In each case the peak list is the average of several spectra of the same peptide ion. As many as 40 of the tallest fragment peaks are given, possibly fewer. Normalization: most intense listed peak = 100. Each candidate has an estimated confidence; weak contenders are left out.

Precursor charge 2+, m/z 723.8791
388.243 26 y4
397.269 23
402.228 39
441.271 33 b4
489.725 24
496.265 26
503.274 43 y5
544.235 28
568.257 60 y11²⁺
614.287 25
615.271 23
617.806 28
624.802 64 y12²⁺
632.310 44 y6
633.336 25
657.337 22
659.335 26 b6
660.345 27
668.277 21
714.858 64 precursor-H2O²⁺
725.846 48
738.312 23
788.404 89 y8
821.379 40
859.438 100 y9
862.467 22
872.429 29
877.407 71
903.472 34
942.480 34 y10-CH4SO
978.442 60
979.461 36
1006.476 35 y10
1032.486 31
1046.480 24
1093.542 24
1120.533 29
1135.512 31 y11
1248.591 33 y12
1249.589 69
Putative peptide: VVLEM(ox)AGVEN(deam)ALGK (prob. 99%)

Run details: The sample is from Zea mays. The spectra were recorded with CID fragmentation.